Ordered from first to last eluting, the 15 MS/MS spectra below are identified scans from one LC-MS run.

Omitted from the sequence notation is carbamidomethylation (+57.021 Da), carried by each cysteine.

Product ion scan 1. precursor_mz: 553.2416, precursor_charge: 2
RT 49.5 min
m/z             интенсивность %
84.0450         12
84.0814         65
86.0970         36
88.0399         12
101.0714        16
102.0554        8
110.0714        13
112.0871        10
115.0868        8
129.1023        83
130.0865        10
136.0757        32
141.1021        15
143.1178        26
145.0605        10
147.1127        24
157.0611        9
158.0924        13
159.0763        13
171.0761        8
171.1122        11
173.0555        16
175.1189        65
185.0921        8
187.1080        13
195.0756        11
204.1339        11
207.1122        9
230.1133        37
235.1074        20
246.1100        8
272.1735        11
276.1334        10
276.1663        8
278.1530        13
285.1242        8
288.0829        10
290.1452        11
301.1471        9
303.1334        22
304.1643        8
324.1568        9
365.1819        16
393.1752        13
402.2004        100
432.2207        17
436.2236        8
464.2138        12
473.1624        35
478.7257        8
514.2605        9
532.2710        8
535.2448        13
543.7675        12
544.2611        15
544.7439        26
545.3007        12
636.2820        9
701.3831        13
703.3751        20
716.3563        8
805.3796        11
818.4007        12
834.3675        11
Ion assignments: y1 (175.1189) | immonium L/I (86.0970) | y6 (703.3751) | y3 (432.2207) | b2 (173.0555) | immonium Q (101.0714) | y1-NH3 (158.0924) | y7 (818.4007) | y4 (545.3007) | a1 (88.0399) | immonium E-H2O (84.0450) | a2 (145.0605) | immonium R-NH3 (112.0871) | b3 (288.0829) | immonium E (102.0554) | y2 (304.1643)
What it could be:
1) DGDDGTIQER (99%)

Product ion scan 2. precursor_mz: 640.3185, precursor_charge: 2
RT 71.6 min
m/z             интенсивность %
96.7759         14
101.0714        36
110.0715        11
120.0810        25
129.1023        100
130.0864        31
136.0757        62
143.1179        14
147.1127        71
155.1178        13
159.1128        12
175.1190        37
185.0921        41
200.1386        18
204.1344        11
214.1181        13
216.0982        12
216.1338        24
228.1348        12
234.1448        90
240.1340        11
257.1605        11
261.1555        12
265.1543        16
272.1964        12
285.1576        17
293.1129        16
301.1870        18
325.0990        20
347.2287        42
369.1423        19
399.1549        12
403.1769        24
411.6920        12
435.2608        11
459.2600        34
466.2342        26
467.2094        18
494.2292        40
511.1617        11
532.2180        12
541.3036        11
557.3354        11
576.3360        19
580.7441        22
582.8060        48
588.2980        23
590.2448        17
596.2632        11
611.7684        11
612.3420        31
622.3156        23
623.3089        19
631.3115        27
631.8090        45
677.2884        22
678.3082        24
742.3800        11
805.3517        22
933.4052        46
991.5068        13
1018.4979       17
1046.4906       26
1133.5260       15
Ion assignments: y1-H2O (129.1023) | y2 (234.1448) | y1 (147.1127) | y9^2+ (582.8060) | b7 (933.4052) | precursor-NH3^2+ (631.8090) | y3 (347.2287) | immonium Q (101.0714) | y1-NH3 (130.0864) | precursor-H2O^2+ (631.3115) | b8 (1046.4906) | immonium F (120.0810) | b6^2+ (403.1769) | y2-H2O (216.1338) | b6 (805.3517) | b5 (677.2884) | b7^2+ (467.2094) | a8 (1018.4979) | b9 (1133.5260)
What it could be:
1) DREFEQQLSK (99%)

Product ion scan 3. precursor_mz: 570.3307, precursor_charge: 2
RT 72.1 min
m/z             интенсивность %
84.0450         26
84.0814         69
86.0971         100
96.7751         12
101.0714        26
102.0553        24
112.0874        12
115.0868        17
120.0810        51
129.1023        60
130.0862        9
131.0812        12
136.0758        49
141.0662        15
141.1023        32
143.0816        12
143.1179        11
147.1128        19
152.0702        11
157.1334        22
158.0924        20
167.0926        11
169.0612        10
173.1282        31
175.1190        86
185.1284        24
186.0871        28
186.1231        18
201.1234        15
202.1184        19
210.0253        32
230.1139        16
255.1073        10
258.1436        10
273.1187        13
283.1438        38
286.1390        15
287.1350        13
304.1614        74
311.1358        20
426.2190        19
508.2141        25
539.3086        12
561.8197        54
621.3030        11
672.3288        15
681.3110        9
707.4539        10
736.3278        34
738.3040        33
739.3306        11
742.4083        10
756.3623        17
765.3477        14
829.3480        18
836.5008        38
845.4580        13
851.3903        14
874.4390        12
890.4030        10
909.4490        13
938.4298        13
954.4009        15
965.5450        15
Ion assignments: immonium L/I (86.0971) | y1 (175.1190) | y2 (304.1614) | precursor-NH3^2+ (561.8197) | b7 (836.5008) | immonium Q (101.0714) | immonium E-H2O (84.0450) | immonium E (102.0553) | y1-NH3 (158.0924) | b8 (965.5450) | y2-NH3 (287.1350) | immonium R-NH3 (112.0874) | b6 (707.4539) | y6 (742.4083)
What it could be:
1) RLQPLVEER (95%)
Probable second peptide in the scan: ANSMDIAM[Oxidation]DR (2+, m/z 570.24): b2 (186.0871) | b3 (273.1187) | y5 (621.3030) | y6 (736.3278) | y8 (954.4009)

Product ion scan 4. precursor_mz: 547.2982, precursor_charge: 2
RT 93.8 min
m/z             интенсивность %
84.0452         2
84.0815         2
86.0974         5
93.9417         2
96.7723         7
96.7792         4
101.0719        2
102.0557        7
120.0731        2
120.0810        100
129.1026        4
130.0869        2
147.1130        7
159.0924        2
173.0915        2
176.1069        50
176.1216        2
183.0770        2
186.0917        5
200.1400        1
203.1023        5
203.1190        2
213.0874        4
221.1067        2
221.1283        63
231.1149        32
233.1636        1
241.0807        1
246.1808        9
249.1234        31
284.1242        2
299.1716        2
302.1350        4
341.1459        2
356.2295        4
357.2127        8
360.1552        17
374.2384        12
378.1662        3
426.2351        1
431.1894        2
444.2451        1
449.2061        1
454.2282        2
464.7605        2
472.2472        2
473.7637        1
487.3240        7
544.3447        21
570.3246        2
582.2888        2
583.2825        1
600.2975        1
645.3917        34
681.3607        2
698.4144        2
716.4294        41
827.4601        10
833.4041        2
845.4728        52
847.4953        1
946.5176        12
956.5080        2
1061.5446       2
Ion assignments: immonium F (120.0810) | a2 (221.1283) | y8 (845.4728) | y7 (716.4294) | y6 (645.3917) | b2-H2O (231.1149) | b2 (249.1234) | y5 (544.3447) | b3-H2O (360.1552) | y9 (946.5176) | y3 (374.2384) | y8-H2O (827.4601) | y2 (246.1808) | y3-NH3 (357.2127) | y1 (147.1130) | immonium E (102.0557) | y4 (487.3240) | immonium L/I (86.0974) | y3-H2O (356.2295) | TEA internal (302.1350) | y1-H2O (129.1026) | b3 (378.1662) | immonium E-H2O (84.0452) | GIQ internal (299.1716) | TEA-H2O internal (284.1242) | y1-NH3 (130.0869) | y9-H2O^2+ (464.7605) | immonium K-NH3 (84.0815) | y7-H2O (698.4144) | b4-H2O (431.1894) | AT internal (173.0915) | immonium Q (101.0719) | b4 (449.2061) | y9^2+ (473.7637)
What it could be:
1) FTEATGIQVK (99%)

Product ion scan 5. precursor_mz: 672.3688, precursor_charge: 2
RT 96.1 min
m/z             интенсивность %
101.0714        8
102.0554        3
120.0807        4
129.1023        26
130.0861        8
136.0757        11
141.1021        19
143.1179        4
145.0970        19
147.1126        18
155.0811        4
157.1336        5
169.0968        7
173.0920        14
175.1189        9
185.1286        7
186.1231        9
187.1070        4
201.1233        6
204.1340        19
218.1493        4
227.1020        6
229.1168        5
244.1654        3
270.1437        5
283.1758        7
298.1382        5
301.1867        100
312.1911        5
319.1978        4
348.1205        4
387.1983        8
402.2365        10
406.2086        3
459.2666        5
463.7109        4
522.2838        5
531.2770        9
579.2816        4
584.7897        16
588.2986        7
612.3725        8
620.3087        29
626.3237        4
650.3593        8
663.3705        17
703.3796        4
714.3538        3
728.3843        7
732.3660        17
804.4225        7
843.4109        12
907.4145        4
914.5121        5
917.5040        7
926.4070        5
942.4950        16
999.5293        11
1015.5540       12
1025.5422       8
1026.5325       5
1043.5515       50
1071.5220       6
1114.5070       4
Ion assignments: y3 (301.1867) | b9 (1043.5515) | y1-H2O (129.1023) | y2 (204.1340) | y1 (147.1126) | b6 (732.3660) | b8 (942.4950) | a9 (1015.5540) | y4 (402.2365) | y2-H2O (186.1231) | b9-H2O (1025.5422) | b3 (387.1983) | y6 (612.3725) | y1-NH3 (130.0861) | y3-H2O (283.1758) | EP internal (227.1020) | b9-NH3 (1026.5325) | TPL internal (312.1911) | b9^2+ (522.2838) | a8 (914.5121) | immonium F (120.0807) | y2-NH3 (187.1070) | PG internal (155.0811) | immonium E (102.0554) | b6-H2O (714.3538) | b7-H2O^2+ (406.2086)
What it could be:
1) RTEPFTPLTPGK (99%)

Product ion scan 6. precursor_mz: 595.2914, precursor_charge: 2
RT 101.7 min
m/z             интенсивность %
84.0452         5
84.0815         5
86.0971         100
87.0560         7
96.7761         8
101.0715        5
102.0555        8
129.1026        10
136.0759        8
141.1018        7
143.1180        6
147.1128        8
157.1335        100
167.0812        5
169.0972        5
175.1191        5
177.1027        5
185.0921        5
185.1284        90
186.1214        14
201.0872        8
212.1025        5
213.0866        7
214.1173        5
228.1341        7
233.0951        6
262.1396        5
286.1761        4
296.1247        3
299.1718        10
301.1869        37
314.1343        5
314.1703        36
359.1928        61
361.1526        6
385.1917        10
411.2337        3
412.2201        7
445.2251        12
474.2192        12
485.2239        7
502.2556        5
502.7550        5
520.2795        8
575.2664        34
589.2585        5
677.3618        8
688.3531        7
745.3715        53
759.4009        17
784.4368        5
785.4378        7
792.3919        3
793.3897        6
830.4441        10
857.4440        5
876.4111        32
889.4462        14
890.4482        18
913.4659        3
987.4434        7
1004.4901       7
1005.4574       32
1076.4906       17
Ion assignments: immonium L/I (86.0971) | a2 (157.1335) | b2 (185.1284) | y3 (359.1928) | y7 (745.3715) | b3 (314.1703) | y5 (575.2664) | y9 (1005.4574) | y8 (876.4111) | y10 (1076.4906) | y4 (474.2192) | y1-H2O (129.1026) | AE internal (201.0872) | immonium E (102.0555) | y1 (147.1128) | y9-H2O (987.4434) | y6 (688.3531) | DP internal (213.0866) | DP-CO internal (185.0921) | TDP internal (314.1343) | immonium K-NH3 (84.0815) | y2 (262.1396) | immonium E-H2O (84.0452) | a3 (286.1761) | TDP-H2O internal (296.1247)
What it could be:
1) LAEMGITDPDK (99%)

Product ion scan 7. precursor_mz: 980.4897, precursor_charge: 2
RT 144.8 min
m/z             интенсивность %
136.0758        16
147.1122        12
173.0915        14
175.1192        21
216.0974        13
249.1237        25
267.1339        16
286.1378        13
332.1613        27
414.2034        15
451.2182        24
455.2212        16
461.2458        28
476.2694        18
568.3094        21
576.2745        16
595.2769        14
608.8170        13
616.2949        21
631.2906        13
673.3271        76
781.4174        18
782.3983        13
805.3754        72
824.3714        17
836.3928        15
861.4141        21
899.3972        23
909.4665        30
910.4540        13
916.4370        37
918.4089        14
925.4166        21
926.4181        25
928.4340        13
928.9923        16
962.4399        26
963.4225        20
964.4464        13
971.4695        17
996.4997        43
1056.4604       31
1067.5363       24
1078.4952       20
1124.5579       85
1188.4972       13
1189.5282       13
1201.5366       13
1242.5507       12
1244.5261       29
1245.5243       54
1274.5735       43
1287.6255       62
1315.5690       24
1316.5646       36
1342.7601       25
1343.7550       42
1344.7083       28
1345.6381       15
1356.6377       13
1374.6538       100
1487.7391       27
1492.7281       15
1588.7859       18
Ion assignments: y14 (1374.6538) | y12 (1124.5579) | y13 (1287.6255) | y10 (996.4997) | y9 (909.4665) | y15 (1487.7391) | y11 (1067.5363) | b6-H2O (568.3094) | y4 (476.2694) | y16 (1588.7859) | immonium Y (136.0758) | b5-H2O (455.2212) | GAS internal (216.0974) | y14-H2O (1356.6377) | y1 (147.1122)
What it could be:
1) VGSQTLSYGASGAGTFSLEK (99%)

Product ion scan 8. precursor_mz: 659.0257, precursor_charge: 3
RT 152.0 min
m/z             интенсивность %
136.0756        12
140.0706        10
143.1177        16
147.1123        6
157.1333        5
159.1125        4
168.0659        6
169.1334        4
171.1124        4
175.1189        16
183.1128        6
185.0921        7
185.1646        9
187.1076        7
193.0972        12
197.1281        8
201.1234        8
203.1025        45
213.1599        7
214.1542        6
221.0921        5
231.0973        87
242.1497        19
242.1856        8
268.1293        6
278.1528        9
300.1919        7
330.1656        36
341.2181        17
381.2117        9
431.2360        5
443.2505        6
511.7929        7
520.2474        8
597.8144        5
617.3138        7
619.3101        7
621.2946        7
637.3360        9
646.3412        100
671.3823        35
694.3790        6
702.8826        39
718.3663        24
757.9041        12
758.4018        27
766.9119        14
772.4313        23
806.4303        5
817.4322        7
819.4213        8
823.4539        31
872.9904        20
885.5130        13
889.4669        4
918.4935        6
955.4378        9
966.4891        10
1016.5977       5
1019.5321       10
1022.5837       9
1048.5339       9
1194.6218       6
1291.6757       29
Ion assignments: y13^2+ (646.3412) | b2 (231.0973) | a2 (203.1025) | y14^2+ (702.8826) | b3 (330.1656) | y7 (671.3823) | y16^2+ (823.4539) | y13 (1291.6757) | y15-NH3^2+ (758.4018) | y8 (772.4313) | y17^2+ (872.9904) | LQ internal (242.1497) | VLQ internal (341.2181) | y1 (175.1189) | GL-CO internal (143.1177) | y15^2+ (766.9119) | y9 (885.5130) | y15-H2O^2+ (757.9041) | y13-H2O^2+ (637.3360) | VL-CO internal (185.1646) | PGDHL internal (520.2474) | y10^2+ (511.7929) | VL internal (213.1599) | PGDHLT internal (621.2946) | b4 (443.2505) | LQ-CO internal (214.1542) | y12 (1194.6218) | y12^2+ (597.8144) | GL internal (171.1124)
What it could be:
1) TEVLQLPGDHLTPASAGLR (99%)

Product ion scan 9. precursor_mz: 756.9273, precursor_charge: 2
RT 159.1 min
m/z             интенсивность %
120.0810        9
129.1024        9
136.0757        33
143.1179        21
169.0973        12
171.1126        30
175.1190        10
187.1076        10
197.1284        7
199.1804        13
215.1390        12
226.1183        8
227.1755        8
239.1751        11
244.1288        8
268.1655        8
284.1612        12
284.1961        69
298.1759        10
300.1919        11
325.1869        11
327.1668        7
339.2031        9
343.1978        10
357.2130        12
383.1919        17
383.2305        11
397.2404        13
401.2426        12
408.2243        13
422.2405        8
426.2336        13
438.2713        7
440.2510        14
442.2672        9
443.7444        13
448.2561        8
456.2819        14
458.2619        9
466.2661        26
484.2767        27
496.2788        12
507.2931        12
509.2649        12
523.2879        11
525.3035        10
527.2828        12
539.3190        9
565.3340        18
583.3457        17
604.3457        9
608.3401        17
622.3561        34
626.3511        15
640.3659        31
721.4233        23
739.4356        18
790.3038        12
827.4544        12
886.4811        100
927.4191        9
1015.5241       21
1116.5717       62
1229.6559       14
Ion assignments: y8 (886.4811) | b3 (284.1961) | y10 (1116.5717) | b2 (171.1126) | y9 (1015.5241) | a2 (143.1179) | y11 (1229.6559) | y8^2+ (443.7444) | y4-NH3 (442.2672) | y1-H2O (129.1024)
What it could be:
1) GILITEPAMQQLAK (90%)

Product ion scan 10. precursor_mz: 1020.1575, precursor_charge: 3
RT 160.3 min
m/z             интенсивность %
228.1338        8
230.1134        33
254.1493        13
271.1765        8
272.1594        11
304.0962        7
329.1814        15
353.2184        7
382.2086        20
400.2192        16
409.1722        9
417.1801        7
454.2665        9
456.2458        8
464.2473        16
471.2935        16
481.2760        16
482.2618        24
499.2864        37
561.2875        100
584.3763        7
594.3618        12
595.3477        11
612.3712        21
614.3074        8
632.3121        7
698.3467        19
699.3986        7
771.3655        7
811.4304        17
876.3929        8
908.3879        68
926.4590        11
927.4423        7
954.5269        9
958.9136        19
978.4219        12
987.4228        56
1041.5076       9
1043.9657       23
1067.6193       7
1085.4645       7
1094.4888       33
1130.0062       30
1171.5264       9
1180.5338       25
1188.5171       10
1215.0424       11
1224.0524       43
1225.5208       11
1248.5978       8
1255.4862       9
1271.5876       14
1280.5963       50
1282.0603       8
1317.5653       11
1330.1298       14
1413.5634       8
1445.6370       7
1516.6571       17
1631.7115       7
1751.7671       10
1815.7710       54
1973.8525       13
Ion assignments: y5 (561.2875) | y16^2+ (908.3879) | y18^2+ (987.4228) | y16 (1815.7710) | y24^2+ (1280.5963) | y23^2+ (1224.0524) | b5 (499.2864) | TQ internal (230.1134) | y20^2+ (1094.4888) | y21^2+ (1130.0062) | y22^2+ (1180.5338) | b5-NH3 (482.2618) | y19^2+ (1043.9657) | b6 (612.3712) | b4-H2O (382.2086) | y6 (698.3467) | y17^2+ (958.9136) | y13 (1516.6571) | y7 (811.4304) | a5 (471.2935) | b5-H2O (481.2760) | b4 (400.2192) | TQV internal (329.1814) | y24-H2O^2+ (1271.5876) | y25^2+ (1330.1298) | y18 (1973.8525) | b3-H2O (254.1493) | b6-H2O (594.3618) | y18-H2O^2+ (978.4219) | y23-H2O^2+ (1215.0424) | b6-NH3 (595.3477) | y8 (926.4590) | b3 (272.1594) | y11 (1317.5653) | y16-CH4SO (1751.7671) | y10 (1188.5171) | b10-H2O (954.5269) | y22-H2O^2+ (1171.5264) | y16-CH4SO^2+ (876.3929) | y24-CH4SO^2+ (1248.5978) | QV internal (228.1338) | a6 (584.3763) | b7 (699.3986) | b11-H2O (1067.6193)
What it could be:
1) GLTQVLSTATLGTPSDAQEM[Oxidation]DDLHPSTEK (99%)

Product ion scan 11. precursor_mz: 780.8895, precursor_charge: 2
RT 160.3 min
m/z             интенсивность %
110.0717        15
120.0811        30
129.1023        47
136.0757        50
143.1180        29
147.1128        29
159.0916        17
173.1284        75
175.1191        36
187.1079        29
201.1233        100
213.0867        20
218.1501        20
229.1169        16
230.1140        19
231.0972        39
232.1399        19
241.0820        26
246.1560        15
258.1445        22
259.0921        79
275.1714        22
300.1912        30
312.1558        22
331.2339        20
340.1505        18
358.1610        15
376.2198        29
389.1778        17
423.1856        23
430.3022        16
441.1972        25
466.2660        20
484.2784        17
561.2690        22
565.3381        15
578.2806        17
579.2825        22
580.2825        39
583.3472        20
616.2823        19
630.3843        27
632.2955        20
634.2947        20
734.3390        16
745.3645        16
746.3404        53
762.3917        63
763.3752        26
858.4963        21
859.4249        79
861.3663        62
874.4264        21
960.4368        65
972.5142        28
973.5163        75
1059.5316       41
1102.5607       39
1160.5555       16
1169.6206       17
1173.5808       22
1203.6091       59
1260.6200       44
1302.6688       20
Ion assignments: y2-NH3 (201.1233) | b2 (259.0921) | y9 (973.5163) | y11 (1203.6091) | y1-H2O (129.1023) | y10 (1102.5607) | a2 (231.0972) | y1 (147.1128) | y6 (630.3843) | b2-H2O (241.0820) | b4-H2O (441.1972) | y8 (858.4963) | y2 (218.1501) | y12 (1302.6688) | y3 (331.2339) | b3-H2O (340.1505) | y4 (430.3022) | b3 (358.1610)
What it could be:
1) EEVTEDDIAEVIAK (99%)

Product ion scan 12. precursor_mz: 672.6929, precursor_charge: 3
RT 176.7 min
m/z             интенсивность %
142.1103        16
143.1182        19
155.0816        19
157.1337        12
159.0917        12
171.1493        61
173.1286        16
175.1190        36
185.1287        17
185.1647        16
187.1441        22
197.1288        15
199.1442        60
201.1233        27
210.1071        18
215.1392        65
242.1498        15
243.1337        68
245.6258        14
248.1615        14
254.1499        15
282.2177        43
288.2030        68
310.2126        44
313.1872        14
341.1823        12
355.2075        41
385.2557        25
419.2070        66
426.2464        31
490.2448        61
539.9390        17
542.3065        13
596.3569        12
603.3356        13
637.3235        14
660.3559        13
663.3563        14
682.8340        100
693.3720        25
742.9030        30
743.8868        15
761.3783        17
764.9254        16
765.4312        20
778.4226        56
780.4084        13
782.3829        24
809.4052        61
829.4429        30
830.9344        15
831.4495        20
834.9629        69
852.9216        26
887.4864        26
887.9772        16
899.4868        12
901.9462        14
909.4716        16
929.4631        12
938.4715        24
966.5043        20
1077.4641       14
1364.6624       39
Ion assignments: y11^2+ (682.8340) | y2 (288.2030) | y14^2+ (809.4052) | a2 (171.1493) | b2 (199.1442) | y11 (1364.6624) | y1 (175.1190) | y7 (829.4429) | y15^2+ (852.9216) | b13^2+ (693.3720) | y8 (966.5043) | y16^2+ (909.4716) | PGV internal (254.1499) | immonium W (159.0917) | SPGV internal (341.1823)
What it could be:
1) VVISPGVPWDHPTLDDLR (99%)

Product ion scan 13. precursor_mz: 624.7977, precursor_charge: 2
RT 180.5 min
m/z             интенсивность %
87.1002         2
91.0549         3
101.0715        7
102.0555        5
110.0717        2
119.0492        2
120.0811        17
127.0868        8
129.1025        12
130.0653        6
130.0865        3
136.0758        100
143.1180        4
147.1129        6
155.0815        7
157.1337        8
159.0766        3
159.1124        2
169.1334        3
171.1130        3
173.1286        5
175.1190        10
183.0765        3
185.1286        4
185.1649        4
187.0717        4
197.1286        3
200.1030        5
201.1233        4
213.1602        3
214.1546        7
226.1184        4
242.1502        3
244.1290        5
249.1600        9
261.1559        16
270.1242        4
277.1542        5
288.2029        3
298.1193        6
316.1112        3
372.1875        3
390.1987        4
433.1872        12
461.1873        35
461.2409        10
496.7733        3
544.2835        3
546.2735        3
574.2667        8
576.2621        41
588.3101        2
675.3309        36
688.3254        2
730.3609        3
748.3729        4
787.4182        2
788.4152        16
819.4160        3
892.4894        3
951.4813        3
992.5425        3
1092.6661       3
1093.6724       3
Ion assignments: immonium Y (136.0758) | y5 (576.2621) | y6 (675.3309) | b3 (461.1873) | y7 (788.4152) | y2 (261.1559) | y1-H2O (129.1025) | a3 (433.1872) | y4 (461.2409) | YL-CO internal (249.1600) | b4 (574.2667) | immonium Q (101.0715) | y1 (147.1129) | b2 (298.1193) | y2-NH3 (244.1290) | YL internal (277.1542) | immonium E (102.0555) | a2 (270.1242) | LV-CO internal (185.1649) | y3 (390.1987) | DA internal (187.0717) | y8 (951.4813) | y3-H2O (372.1875) | y1-NH3 (130.0865) | a4 (546.2735) | DA-CO internal (159.0766) | LV internal (213.1602)
What it could be:
1) [Gln->pyro-Glu]-QWYLVDAENK (99%)

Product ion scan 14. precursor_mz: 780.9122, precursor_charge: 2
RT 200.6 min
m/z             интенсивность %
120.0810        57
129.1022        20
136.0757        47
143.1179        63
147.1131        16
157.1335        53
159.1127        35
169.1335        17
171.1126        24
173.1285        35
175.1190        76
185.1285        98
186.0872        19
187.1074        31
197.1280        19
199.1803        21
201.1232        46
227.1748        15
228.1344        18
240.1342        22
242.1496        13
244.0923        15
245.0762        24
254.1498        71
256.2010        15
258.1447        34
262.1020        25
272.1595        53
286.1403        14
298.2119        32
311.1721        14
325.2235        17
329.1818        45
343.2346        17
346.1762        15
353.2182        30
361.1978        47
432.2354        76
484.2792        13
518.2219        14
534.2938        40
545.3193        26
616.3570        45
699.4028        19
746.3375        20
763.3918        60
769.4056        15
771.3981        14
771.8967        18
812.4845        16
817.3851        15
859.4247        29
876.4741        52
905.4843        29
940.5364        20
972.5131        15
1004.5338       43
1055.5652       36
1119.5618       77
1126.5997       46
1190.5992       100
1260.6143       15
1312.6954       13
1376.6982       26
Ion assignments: y10 (1190.5992) | b2 (185.1285) | y9 (1119.5618) | y1 (175.1190) | y3 (432.2354) | b3-H2O (254.1498) | VA-CO internal (143.1179) | y6 (763.3918) | a2 (157.1335) | b3 (272.1595) | y7 (876.4741) | y2 (361.1978) | y10-CH4SO (1126.5997) | y5 (616.3570) | ASVA internal (329.1818) | y8 (1004.5338) | y9-CH4SO (1055.5652) | SV-CO internal (159.1127) | ASV internal (258.1447) | SV internal (187.1074) | b4-H2O (353.2182) | y4 (545.3193) | y12 (1376.6982) | VA internal (171.1126) | ASV-H2O internal (240.1342) | y8-CH4SO (940.5364) | DQ internal (244.0923) | VAD internal (286.1403) | QL internal (242.1496) | y12-CH4SO (1312.6954)
What it could be:
1) IASVADQLM[Oxidation]ALAWR (99%)

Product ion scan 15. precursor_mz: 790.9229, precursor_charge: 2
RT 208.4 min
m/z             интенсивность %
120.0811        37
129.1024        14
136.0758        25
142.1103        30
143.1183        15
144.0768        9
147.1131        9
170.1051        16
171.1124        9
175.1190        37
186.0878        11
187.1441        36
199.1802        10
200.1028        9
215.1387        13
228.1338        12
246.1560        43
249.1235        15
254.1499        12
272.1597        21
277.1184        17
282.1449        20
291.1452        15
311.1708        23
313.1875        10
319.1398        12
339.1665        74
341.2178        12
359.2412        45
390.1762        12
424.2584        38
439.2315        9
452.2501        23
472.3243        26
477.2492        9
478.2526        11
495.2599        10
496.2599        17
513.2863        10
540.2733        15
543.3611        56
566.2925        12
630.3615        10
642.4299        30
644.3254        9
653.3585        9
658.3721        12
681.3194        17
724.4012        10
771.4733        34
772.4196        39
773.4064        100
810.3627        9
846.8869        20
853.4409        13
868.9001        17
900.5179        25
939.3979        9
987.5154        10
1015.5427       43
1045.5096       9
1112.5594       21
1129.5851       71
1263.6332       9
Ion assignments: b4 (339.1665) | y10 (1129.5851) | y5 (543.3611) | y3 (359.2412) | y2 (246.1560) | y9 (1015.5427) | a5 (424.2584) | y1 (175.1190) | y7 (771.4733) | y6 (642.4299) | y4 (472.3243) | y8 (900.5179) | b5 (452.2501) | a4 (311.1708) | y10-NH3 (1112.5594) | b3 (282.1449) | b7 (681.3194) | LG-CO internal (143.1183) | a3 (254.1499) | LGGL internal (341.2178) | LN internal (228.1338) | b6 (566.2925) | b8 (810.3627) | b9 (939.3979) | LG internal (171.1124)
What it could be:
1) [Gln->pyro-Glu]-QLGGLNDEEVALLAR (90%)

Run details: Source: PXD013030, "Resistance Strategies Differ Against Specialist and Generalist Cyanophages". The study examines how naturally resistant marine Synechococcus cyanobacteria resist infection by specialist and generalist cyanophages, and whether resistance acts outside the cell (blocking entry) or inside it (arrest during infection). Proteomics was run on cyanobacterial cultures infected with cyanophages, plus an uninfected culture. The proteins were cleaved with trypsin. Instrument: Q Exactive, HCD.